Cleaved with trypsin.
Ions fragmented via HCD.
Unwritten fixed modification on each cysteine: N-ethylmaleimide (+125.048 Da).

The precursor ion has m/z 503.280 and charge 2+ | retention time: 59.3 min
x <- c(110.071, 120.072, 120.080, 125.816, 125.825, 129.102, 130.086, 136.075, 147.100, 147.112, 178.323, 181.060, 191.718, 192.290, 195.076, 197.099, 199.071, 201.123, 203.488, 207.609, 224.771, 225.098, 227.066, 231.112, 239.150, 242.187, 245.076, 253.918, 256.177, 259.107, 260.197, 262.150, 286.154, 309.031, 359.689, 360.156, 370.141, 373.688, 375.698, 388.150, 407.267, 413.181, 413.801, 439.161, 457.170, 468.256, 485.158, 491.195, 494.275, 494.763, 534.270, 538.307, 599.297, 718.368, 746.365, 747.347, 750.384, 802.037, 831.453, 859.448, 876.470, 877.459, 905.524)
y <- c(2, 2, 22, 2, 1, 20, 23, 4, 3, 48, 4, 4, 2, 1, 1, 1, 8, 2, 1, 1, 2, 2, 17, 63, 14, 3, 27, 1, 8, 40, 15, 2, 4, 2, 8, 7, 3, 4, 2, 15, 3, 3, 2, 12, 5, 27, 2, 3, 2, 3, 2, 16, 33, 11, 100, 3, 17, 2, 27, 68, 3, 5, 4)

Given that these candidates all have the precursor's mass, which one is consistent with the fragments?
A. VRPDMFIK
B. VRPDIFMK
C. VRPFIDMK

Option A: VRPDMFIK. Number of matched b and y ions: 12 for A, 7 for B and 5 for C.

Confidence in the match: 98%
Matched peaks: 147.112 -> y(1) +K, 260.197 -> y(2) +I, 407.267 -> y(3) +F, 538.307 -> y(4) +M, 750.384 -> y(6) +PD, 375.698 -> y(6)²⁺, 256.177 -> b(2) +VR, 468.256 -> b(4) +PD, 599.297 -> b(5) +M, 746.365 -> b(6) +F, 373.688 -> b(6)²⁺, 859.448 -> b(7) +I, 129.102 -> y(1)-H2O, 130.086 -> y(1)-NH3, 242.187 -> y(2)-H2O, 239.150 -> b(2)-NH3, 718.368 -> a(6), 831.453 -> a(7), 494.275 -> prec-H2O²⁺, 494.763 -> prec-NH3²⁺, 491.195 -> int. PDMF, 120.080 -> immonium F